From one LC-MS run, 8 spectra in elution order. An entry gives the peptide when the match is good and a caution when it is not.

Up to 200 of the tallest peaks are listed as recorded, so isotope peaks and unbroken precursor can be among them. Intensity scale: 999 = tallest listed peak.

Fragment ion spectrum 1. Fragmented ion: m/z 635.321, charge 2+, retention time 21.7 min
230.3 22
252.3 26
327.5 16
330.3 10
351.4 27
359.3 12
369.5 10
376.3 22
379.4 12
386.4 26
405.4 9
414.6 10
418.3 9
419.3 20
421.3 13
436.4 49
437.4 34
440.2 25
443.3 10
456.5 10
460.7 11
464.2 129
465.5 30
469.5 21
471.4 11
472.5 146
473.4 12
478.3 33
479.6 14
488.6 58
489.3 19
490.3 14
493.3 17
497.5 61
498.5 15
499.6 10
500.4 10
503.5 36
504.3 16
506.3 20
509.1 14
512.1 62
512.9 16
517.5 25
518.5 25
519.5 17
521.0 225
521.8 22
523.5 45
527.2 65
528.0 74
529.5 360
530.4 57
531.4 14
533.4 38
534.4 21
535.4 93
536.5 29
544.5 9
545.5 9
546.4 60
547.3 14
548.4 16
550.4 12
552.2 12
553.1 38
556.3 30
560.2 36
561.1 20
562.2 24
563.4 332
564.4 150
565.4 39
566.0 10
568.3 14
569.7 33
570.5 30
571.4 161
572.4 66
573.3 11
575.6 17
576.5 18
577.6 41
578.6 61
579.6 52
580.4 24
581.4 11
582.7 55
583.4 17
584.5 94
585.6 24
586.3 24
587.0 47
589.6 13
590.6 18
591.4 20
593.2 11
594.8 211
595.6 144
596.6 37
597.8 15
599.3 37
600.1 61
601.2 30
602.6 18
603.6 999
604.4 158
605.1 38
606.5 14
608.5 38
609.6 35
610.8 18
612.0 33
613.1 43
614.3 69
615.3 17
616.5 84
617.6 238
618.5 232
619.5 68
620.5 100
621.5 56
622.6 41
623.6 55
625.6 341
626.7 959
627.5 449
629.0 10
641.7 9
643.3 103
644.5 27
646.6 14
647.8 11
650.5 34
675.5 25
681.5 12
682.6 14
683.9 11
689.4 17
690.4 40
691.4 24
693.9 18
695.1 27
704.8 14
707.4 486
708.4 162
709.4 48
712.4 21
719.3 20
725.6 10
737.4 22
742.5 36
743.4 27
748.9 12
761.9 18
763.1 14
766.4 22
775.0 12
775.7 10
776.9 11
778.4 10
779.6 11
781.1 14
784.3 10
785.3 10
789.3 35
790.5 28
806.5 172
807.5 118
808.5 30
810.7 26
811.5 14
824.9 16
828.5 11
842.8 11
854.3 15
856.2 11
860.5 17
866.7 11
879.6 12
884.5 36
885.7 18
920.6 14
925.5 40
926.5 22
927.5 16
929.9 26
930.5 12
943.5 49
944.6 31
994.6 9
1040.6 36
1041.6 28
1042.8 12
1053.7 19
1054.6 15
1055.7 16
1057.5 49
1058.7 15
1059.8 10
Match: LVNHVSSM(+15.99)RPN
Confidence: 0.99
Ions assigned: 464.2 b_4; 472.5 y_8^2+; 529.5 y_9^2+; 533.4 y_4; 535.4 a_5; 546.4 b_5-17; 547.3 b_5-17 isotope; 563.4 b_5; 564.4 b_5 isotope; 620.5 y_5; 626.7 precursor-18^2+; 650.5 b_6; 707.4 y_6; 708.4 y_6 isotope; 737.4 b_7; 806.5 y_7; 884.5 b_8; 925.5 y_8-18; 943.5 y_8; 944.6 y_8 isotope; 1057.5 y_9; 1058.7 y_9 isotope

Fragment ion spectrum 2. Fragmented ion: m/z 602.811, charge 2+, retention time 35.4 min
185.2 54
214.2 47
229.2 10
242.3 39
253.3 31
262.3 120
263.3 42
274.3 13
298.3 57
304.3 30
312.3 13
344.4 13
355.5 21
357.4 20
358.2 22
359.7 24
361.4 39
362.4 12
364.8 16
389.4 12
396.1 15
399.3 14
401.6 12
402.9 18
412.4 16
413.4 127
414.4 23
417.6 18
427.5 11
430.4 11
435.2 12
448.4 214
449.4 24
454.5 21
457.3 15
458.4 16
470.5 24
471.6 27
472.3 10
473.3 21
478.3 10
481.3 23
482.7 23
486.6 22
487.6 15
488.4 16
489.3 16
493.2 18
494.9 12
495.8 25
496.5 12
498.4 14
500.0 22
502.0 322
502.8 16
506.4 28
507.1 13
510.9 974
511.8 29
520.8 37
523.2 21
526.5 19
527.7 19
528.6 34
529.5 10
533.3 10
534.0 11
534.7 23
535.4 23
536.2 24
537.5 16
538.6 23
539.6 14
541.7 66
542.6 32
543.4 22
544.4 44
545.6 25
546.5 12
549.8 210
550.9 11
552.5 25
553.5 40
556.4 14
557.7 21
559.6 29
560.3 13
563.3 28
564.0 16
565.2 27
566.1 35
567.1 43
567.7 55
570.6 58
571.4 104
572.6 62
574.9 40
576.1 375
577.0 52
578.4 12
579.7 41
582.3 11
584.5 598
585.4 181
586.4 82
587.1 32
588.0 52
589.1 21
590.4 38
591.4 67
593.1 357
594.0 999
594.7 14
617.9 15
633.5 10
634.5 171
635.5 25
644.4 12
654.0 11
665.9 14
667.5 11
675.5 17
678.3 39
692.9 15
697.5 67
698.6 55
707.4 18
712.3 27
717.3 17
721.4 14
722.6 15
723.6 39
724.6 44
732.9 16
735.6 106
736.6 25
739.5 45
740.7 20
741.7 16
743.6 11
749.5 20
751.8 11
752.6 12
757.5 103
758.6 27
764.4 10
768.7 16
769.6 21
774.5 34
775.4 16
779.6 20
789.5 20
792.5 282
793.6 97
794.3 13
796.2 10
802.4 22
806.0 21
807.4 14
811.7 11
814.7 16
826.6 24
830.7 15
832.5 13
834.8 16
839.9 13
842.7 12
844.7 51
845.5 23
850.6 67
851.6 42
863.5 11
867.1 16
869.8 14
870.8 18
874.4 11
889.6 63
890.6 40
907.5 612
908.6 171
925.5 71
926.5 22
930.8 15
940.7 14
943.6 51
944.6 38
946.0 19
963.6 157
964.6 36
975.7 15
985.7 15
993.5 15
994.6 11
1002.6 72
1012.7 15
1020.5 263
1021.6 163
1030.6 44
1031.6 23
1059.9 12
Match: AIIDGTE(+57.02)SVSR
Confidence: 0.90
Ions assigned: 185.2 b_2; 262.3 y_2; 298.3 b_3; 361.4 y_3; 362.4 y_3 isotope; 413.4 b_4; 414.4 b_4 isotope; 448.4 y_4; 449.4 y_4 isotope; 470.5 b_5; 502.0 y_9-18^2+; 510.9 y_9^2+; 553.5 b_6-18; 571.4 b_6; 594.0 precursor-18^2+; 634.5 y_5; 635.5 y_5 isotope; 735.6 y_6; 736.6 y_6 isotope; 739.5 b_7-18; 757.5 b_7; 758.6 b_7 isotope; 792.5 y_7; 793.6 y_7 isotope; 826.6 b_8-18; 907.5 y_8; 908.6 y_8 isotope; 925.5 b_9-18; 926.5 b_9-18 isotope; 943.6 b_9; 944.6 b_9 isotope; 1020.5 y_9; 1021.6 y_9 isotope; 1030.6 b_10; 1031.6 b_10 isotope

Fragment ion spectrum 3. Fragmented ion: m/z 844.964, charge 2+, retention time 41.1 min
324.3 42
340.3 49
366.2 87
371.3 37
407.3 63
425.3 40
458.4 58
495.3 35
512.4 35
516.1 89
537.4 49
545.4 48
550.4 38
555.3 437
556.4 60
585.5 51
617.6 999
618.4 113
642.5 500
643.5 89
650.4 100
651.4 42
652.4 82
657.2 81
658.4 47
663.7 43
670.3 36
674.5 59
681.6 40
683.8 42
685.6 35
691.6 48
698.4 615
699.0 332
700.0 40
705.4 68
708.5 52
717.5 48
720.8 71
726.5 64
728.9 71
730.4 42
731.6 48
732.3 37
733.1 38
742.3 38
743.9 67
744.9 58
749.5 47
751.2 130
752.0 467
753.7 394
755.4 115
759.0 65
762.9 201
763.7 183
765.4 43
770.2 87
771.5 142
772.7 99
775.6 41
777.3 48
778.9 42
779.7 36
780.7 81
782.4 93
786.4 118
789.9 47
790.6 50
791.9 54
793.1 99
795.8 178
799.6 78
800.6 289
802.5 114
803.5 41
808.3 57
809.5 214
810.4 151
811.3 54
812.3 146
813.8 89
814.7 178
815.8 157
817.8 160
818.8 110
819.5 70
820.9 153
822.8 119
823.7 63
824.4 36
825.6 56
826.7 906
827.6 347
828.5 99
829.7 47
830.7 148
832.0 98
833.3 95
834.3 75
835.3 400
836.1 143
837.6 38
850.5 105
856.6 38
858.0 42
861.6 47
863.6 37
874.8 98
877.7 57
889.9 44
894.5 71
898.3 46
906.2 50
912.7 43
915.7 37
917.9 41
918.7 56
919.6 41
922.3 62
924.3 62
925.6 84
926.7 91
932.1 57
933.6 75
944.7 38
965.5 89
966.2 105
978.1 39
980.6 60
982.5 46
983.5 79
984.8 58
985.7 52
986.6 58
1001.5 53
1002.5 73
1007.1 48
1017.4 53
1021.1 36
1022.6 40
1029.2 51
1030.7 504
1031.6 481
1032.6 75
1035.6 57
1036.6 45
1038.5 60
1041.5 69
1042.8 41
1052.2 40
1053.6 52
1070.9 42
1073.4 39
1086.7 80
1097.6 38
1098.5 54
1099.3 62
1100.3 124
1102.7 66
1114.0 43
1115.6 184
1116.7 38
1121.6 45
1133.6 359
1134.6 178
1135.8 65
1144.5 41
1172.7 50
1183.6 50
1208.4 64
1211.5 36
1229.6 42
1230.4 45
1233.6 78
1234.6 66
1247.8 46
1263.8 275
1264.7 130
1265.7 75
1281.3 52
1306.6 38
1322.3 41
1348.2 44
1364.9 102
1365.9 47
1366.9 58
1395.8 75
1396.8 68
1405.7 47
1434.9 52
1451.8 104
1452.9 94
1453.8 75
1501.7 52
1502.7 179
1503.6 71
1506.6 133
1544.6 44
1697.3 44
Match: VHSTPLQGLTVPHSSK as its M+1 isotope
Confidence: 0.98
Ions assigned: 324.3 b_3; 407.3 b_4-18; 425.3 b_4; 555.3 y_5; 556.4 y_5 isotope; 617.6 b_6-18; 618.4 b_6-18 isotope; 755.4 y_7; 771.5 b_15^2+; 802.5 b_8-18; 835.3 precursor-18^2+; 850.5 y_8-18; 925.6 y_9; 933.6 b_9; 1035.6 y_10-18; 1053.6 y_10; 1115.6 b_11-18; 1133.6 b_11; 1134.6 b_11 isotope; 1263.8 y_12; 1264.7 y_12 isotope; 1364.9 y_13; 1365.9 y_13 isotope; 1451.8 y_14; 1452.9 y_14 isotope

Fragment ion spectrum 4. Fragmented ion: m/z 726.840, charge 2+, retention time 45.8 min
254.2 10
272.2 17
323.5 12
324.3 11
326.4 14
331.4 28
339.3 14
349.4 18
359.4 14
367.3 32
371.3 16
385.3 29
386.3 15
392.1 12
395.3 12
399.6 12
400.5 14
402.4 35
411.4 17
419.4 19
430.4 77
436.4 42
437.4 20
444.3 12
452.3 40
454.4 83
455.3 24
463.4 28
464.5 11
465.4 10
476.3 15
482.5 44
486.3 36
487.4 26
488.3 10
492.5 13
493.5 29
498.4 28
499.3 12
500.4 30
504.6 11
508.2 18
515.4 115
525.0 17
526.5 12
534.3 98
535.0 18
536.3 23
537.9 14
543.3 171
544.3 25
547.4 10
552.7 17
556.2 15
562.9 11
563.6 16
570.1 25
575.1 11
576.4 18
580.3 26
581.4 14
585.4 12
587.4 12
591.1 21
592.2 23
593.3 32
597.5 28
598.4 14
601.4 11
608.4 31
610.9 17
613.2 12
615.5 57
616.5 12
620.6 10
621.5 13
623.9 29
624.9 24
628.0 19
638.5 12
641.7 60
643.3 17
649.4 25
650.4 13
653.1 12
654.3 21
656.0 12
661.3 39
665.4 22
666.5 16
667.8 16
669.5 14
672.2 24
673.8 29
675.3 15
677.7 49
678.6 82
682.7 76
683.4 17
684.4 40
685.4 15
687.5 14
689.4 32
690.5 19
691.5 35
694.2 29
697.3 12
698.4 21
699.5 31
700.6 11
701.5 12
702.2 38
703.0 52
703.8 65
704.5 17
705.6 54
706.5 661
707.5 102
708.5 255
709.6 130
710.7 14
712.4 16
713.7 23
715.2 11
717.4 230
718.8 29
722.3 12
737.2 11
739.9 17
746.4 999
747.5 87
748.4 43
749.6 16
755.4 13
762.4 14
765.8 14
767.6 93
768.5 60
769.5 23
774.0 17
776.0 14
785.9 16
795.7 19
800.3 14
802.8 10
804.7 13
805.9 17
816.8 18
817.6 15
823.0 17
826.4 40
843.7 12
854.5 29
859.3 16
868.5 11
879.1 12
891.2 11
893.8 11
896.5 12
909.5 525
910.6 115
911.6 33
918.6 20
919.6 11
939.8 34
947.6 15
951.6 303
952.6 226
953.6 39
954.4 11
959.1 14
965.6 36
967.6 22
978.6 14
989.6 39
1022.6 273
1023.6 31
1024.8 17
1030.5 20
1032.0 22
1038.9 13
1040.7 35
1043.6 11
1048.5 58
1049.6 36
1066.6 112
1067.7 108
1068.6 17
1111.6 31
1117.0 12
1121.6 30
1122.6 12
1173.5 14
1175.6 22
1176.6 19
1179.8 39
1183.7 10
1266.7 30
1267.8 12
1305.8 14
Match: LGC(+57.02)VLYPDAC(+57.02)QR as its M+1 isotope
Confidence: 0.99
Ions assigned: 402.4 a_4; 430.4 b_4; 463.4 y_3; 464.5 y_3 isotope; 515.4 a_5; 534.3 y_4; 543.3 b_5; 544.3 b_5 isotope; 649.4 y_5; 650.4 y_5 isotope; 706.5 b_6; 707.5 b_6 isotope; 717.4 precursor-18^2+; 746.4 y_6; 747.5 y_6 isotope; 909.5 y_7; 910.6 y_7 isotope; 918.6 b_8; 919.6 b_8 isotope; 989.6 b_9; 1022.6 y_8; 1023.6 y_8 isotope

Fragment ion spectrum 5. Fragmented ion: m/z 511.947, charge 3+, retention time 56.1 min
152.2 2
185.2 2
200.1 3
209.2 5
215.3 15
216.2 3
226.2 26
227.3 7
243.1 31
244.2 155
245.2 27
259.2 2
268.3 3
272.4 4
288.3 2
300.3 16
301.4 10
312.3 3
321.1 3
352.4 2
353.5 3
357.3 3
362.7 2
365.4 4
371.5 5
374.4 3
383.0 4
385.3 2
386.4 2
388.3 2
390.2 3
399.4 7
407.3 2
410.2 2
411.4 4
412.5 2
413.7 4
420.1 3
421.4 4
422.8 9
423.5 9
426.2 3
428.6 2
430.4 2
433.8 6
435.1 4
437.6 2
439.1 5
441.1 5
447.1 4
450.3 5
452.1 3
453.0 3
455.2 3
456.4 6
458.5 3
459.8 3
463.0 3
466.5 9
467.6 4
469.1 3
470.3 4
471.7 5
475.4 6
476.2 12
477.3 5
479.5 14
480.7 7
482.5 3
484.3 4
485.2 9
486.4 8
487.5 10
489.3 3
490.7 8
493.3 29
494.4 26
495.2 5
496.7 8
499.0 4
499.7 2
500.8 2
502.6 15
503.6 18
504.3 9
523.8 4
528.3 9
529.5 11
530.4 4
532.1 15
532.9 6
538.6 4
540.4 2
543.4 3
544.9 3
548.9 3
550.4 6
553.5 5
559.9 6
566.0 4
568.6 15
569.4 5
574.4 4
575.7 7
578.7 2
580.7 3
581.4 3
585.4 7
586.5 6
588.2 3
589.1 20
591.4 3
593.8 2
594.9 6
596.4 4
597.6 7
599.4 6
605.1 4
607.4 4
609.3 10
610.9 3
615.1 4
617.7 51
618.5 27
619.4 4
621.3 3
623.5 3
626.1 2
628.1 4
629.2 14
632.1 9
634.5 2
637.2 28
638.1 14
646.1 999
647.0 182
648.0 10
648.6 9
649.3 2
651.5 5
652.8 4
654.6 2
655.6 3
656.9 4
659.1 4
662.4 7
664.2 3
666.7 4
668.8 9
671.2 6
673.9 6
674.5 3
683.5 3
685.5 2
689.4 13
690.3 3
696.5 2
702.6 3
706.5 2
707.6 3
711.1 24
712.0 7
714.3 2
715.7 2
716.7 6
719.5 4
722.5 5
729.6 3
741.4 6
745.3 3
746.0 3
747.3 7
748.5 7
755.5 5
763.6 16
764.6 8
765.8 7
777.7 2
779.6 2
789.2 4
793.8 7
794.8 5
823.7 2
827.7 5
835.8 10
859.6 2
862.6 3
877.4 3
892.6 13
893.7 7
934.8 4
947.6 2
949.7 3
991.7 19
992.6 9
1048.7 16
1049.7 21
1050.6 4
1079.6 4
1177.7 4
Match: LEGVEGVAHIID(+57.02)PK
Confidence: 0.50
Next best: LEGVEGVAH(+57.02)IIDPK (0.15); LEGVE(+57.02)GVAHIIDPK (0.05)
Ions assigned for the first candidate: 243.1 b_2; 244.2 y_2; 617.7 y_11^2+; 646.1 b_12^2+; 711.1 y_13^2+

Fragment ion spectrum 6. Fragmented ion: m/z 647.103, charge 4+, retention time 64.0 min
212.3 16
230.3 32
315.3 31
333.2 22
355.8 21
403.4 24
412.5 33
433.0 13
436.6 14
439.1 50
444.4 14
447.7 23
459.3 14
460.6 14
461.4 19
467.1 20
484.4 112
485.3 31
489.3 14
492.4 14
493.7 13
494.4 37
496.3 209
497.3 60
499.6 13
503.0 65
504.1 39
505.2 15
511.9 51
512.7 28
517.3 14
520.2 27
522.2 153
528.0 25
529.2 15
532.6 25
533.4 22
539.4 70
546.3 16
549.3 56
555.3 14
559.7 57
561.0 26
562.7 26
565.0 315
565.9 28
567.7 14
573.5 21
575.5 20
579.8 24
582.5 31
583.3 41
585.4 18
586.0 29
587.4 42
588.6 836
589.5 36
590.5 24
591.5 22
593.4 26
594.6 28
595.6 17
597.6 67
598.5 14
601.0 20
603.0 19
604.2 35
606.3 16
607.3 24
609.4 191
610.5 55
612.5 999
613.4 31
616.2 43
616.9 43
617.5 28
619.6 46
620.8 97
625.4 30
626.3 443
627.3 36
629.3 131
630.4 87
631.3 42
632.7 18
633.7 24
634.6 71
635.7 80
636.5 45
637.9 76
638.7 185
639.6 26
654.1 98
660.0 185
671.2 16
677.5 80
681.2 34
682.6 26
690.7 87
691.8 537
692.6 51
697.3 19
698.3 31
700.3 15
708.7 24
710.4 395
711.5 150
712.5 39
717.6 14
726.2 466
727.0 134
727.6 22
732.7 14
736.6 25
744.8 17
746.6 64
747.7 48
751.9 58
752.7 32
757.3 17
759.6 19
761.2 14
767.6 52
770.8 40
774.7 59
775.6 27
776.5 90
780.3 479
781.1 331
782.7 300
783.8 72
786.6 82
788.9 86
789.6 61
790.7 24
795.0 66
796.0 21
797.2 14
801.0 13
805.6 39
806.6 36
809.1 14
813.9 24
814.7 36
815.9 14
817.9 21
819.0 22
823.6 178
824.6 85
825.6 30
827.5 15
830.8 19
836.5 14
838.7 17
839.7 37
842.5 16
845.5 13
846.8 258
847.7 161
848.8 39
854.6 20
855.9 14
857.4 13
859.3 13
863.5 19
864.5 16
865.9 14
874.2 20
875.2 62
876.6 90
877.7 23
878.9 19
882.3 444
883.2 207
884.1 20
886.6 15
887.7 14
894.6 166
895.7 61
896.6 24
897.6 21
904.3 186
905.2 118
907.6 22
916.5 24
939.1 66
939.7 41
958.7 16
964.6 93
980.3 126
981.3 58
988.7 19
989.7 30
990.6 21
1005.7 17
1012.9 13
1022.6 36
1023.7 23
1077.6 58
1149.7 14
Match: none found

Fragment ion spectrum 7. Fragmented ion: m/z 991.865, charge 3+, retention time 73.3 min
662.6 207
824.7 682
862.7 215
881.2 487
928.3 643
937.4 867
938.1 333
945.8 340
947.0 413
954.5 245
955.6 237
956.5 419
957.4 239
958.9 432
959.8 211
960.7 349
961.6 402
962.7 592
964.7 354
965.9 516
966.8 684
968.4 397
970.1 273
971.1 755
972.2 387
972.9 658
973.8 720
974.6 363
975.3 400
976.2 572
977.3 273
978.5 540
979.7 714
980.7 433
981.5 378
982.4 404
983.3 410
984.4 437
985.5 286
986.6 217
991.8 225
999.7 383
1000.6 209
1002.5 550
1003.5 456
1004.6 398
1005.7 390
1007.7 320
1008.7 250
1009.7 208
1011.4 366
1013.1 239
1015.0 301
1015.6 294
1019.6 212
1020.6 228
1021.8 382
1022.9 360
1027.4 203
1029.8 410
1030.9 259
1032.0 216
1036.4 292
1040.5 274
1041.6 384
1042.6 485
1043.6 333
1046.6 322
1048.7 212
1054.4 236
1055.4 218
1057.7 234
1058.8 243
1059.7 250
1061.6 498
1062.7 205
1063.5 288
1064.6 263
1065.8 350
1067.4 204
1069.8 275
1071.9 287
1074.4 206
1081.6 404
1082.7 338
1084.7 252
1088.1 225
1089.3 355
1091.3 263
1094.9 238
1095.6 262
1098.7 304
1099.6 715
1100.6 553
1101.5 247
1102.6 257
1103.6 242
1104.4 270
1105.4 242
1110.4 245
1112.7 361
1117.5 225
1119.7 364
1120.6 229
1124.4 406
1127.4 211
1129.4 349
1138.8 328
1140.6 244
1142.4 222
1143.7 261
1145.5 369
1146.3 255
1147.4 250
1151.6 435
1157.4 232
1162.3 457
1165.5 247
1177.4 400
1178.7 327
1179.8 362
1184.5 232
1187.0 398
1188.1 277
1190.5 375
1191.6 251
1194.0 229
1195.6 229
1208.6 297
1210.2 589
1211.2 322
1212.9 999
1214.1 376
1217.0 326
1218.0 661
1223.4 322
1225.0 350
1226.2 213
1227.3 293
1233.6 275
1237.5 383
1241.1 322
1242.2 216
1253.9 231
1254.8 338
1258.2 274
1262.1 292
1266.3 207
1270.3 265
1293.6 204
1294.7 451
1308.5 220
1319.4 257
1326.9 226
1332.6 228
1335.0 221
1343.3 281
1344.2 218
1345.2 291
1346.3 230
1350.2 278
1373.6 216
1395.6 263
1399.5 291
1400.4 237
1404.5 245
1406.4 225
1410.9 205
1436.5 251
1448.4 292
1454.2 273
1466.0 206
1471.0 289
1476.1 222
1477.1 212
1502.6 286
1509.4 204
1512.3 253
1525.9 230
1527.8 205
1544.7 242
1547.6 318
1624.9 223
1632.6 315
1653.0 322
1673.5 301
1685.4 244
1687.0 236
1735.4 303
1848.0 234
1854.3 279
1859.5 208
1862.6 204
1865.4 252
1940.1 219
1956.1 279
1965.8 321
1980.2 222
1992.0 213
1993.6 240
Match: STFVGHISEAAPLHSLILGEDNSPLVIR as its M+1 isotope
Confidence: 0.65
Ions assigned: 824.7 b_16^2+; 881.2 b_17^2+; 937.4 y_17^2+ or b_18^2+; 965.9 b_19^2+; 972.9 y_18^2+; 1042.6 y_9; 1043.6 y_9 isotope; 1088.1 b_21^2+; 1099.6 y_10; 1145.5 b_22^2+; 1212.9 y_11; 1214.1 y_11 isotope; 1237.5 b_24^2+; 1241.1 y_23^2+; 1319.4 y_25^2+; 1343.3 b_26^2+; 1525.9 y_14

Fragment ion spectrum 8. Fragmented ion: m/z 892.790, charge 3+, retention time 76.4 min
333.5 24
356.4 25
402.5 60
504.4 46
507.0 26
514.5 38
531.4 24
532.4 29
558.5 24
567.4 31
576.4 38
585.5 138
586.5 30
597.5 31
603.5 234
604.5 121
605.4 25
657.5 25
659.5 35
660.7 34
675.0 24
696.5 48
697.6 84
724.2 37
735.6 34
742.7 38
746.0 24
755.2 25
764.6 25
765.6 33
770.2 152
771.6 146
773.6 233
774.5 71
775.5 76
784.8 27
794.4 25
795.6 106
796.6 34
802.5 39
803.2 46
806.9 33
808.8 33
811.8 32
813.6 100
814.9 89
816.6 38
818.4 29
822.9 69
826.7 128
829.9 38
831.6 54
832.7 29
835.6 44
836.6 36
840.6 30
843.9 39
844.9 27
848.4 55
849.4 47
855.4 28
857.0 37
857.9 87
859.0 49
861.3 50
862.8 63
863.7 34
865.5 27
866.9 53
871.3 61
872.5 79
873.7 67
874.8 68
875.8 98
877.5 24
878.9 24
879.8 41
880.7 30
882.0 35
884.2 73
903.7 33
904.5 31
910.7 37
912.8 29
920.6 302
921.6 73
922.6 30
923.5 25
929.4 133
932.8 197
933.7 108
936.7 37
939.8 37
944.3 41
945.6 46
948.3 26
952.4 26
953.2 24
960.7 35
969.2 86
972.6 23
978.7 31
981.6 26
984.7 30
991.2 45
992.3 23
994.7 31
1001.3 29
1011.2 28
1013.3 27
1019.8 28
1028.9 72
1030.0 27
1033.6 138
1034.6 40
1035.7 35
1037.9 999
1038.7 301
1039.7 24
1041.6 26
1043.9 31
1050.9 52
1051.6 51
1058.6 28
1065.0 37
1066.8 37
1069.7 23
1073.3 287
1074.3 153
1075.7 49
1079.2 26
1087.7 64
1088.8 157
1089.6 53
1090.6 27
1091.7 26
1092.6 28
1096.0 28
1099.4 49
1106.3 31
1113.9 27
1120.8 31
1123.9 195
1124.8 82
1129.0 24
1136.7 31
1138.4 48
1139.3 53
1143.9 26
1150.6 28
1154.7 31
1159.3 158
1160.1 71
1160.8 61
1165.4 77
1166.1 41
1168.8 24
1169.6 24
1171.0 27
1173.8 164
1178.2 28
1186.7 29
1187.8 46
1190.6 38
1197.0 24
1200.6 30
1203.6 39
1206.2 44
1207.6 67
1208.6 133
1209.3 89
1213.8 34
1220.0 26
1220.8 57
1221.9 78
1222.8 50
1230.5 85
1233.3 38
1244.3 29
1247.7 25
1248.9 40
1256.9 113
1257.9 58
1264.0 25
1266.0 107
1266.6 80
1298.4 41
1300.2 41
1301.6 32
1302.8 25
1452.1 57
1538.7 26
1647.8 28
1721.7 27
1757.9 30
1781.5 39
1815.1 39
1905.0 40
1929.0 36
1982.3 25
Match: LFVATAPLPEETEAC(+71.04)LFNQEALAK
Confidence: 0.65
Ions assigned: 531.4 y_5; 532.4 b_5; 585.5 b_6-18; 586.5 b_6-18 isotope; 603.5 b_6; 604.5 b_6 isotope; 659.5 y_6; 773.6 y_7; 774.5 y_7 isotope; 795.6 b_8-18; 796.6 b_8-18 isotope; 813.6 b_8; 910.7 b_9; 920.6 y_8; 921.6 y_8 isotope; 932.8 y_16^2+; 1033.6 y_9; 1034.6 y_9 isotope; 1037.9 y_18^2+; 1073.3 y_19^2+; 1123.9 y_20^2+; 1159.3 y_21^2+; 1168.8 b_11; 1173.8 b_21^2+; 1207.6 y_10; 1208.6 y_22^2+; 1230.5 b_22^2+; 1256.9 b_23-18^2+; 1266.0 b_23^2+

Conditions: The sample was prepared from Mus musculus. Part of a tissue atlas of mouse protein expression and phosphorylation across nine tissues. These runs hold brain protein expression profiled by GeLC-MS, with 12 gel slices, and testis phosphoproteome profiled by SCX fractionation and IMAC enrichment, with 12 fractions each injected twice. Experimental condition: run type: fraction series; material: brain; extract: whole proteome, in-gel tryptic digest; fraction: 1. Proteins were proteolysed with trypsin. Fragment spectra were generated by CID and measured on LTQ Orbitrap. The fragment scans are low resolution (about ±0.5 m/z).